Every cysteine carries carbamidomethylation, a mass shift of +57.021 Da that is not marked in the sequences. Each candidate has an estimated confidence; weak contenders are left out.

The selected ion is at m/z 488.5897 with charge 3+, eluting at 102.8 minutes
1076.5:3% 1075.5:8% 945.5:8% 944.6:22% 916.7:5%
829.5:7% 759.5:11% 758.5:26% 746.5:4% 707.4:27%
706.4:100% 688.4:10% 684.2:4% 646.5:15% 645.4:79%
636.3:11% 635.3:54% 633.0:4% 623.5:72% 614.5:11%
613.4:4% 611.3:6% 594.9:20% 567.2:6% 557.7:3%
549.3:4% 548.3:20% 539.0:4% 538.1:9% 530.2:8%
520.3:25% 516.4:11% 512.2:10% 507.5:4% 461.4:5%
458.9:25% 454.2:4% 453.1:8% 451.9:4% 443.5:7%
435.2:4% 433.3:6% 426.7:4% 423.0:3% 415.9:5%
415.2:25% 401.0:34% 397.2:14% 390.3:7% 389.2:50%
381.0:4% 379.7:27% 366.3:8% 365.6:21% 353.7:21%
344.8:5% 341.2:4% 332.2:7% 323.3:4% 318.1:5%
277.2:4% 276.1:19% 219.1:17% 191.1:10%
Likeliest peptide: AFITDPIADMLTR (confident)
Modified residues: none | Chemical formula: C65H106N16O20S | Explained intensity: 77% | Taxon: Mesomycoplasma hyopneumoniae | Neutral mass: 1462.747 Da | Residues the ladder does not order: A1-F2, T12-R13
Labelled peaks:
1076.5:3%(b10 13C) 1075.5:8%(b10) 945.5:8%(b9 13C) 944.6:22%(b9) 916.7:5%(none)
829.5:7%(b8) 759.5:11%(b7 13C) 758.5:26%(b7) 746.5:4%(none) 707.4:27%(y6 13C)
706.4:100%(y6) 688.4:10%(none) 684.2:4%(none) 646.5:15%(none) 645.4:79%(b6 or b12(2+))
636.3:11%(y5 13C) 635.3:54%(y5) 633.0:4%(none) 623.5:72%(y11(2+)) 614.5:11%(y11-H2O(2+))
613.4:4%(none) 611.3:6%(none) 594.9:20%(b11(2+)) 567.2:6%(none) 557.7:3%(y10-H2O(2+))
549.3:4%(b5 13C) 548.3:20%(b5) 539.0:4%(none) 538.1:9%(b10(2+)) 530.2:8%(none)
520.3:25%(y4) 516.4:11%(y9(2+)) 512.2:10%(none) 507.5:4%(none) 461.4:5%(none)
458.9:25%(y8(2+)) 454.2:4%(none) 453.1:8%(none) 451.9:4%(none) 443.5:7%(none)
435.2:4%(none) 433.3:6%(b4) 426.7:4%(none) 423.0:3%(none) 415.9:5%(none)
415.2:25%(b4-H2O or b8(2+)) 401.0:34%(none) 397.2:14%(none) 390.3:7%(y3 13C) 389.2:50%(y3)
381.0:4%(none) 379.7:27%(b7(2+)) 366.3:8%(none) 365.6:21%(none) 353.7:21%(y6(2+))
344.8:5%(none) 341.2:4%(none) 332.2:7%(b3) 323.3:4%(b6(2+)) 318.1:5%(none)
277.2:4%(none) 276.1:19%(y2) 219.1:17%(b2) 191.1:10%(a2)

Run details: The study's record names Mesomycoplasma hyopneumoniae 232 and Mycoplasma feriruminatoris. Recorded for this sample: strain: 232; material: cells; medium: Hayflick medium without glucose with 0.5% sodium pyruvate; time: 48 h growth. Protein digestion was performed with trypsin. Instrument: LTQ Orbitrap Velos, CID. The fragment scans are low resolution (about ±0.5 m/z).